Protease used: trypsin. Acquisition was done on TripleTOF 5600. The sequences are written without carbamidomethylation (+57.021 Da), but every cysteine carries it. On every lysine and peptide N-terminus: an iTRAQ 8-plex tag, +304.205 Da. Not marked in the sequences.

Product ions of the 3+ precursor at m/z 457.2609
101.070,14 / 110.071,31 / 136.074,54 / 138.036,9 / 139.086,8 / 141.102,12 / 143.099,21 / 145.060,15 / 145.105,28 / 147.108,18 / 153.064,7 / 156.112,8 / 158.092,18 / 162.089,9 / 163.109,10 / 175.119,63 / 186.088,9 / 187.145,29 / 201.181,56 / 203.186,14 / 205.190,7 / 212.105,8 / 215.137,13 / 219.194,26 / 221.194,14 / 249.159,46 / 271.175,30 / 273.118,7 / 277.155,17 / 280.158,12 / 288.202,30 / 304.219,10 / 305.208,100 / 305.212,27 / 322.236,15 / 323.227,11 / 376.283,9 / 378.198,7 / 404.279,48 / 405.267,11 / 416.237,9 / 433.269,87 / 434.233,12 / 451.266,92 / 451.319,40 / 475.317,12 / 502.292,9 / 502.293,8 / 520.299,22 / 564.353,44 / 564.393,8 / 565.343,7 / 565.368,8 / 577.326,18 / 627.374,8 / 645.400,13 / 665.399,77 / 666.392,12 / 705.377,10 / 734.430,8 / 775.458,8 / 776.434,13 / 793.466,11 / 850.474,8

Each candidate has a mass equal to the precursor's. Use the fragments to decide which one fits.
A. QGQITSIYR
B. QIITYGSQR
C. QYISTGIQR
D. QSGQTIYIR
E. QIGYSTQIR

(D)
The number of matched b and y ions is 3 for A, 2 for B, 2 for C, 11 for D and 3 for E.

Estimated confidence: very strong
Marked peaks: 101.070 [Imm-Q], 136.074 [Imm-Y], 145.060 [internal SG], 158.092 [y1-NH3], 175.119 [y1], 186.088 [internal GQ], 187.145 [internal TI-CO], 215.137 [internal TI], 249.159 [internal IY-CO], 271.175 [y2-NH3], 273.118 [internal SGQ], 277.155 [internal IY], 288.202 [y2], 305.212 [whole tag], 378.198 [internal TIY], 433.269 [b1], 434.233 [y3-NH3], 451.266 [y3], 502.293 [b2-H2O], 520.299 [b2], 564.353 [y4], 577.326 [b3], 665.399 [y5], 705.377 [b4], 775.458 [y6-H2O], 776.434 [y6-NH3], 793.466 [y6], 850.474 [y7]